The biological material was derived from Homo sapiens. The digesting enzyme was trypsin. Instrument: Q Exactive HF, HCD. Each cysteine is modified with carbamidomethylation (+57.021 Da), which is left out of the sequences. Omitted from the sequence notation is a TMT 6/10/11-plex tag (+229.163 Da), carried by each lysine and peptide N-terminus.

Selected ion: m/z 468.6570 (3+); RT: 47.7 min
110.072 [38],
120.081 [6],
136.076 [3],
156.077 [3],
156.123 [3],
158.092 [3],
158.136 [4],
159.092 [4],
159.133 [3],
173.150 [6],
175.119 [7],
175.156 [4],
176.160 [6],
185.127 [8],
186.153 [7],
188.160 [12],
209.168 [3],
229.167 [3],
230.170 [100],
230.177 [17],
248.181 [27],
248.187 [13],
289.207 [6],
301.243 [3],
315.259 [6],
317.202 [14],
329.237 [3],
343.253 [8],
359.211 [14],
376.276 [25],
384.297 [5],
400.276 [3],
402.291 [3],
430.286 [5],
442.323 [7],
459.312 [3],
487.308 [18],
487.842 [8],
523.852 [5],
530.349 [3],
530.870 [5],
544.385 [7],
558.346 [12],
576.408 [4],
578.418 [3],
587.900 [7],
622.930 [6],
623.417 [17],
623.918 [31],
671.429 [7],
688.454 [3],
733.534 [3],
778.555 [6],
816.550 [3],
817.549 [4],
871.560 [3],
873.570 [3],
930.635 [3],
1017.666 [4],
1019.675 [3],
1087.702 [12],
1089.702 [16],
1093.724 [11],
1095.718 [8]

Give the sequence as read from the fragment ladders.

The uncharged mass of the precursor at m/z 468.6570 (3+) is 1402.949 Da.

b ladder (N-terminus first), start = proton (1.007):
b1 317.202: +316.195 = S with the terminal +229.16
b2 430.286: +113.084 = L/I
b3 487.308: +57.022 = G
b4 558.346: +71.038 = A
b5 671.429: +113.083 = L/I
Last b ion to MH+ minus water: 714.52 = a gap consistent with K(+229.16) + K(+229.16)

So far the sequence reads SLGAL[714.52 Da], with masses in place of the unread parts. Each L may be isoleucine.

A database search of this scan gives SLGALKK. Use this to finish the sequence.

714.52 = K[TMT6plex]K[TMT6plex] (calculated 714.516)
Whole peptide: calculated 1402.948 Da, measured 1402.949.

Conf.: 99%
Peak annotations: 230.170 (cleaved tag); 289.207 (a1); 317.202 (b1); 376.276 (y1); 402.291 (a2); 430.286 (b2); 459.312 (a3); 487.308 (b3); 487.842 (y5 2+); 530.349 (a4); 544.385 (y6 2+); 558.346 (b4); 671.429 (b5); 733.534 (y2)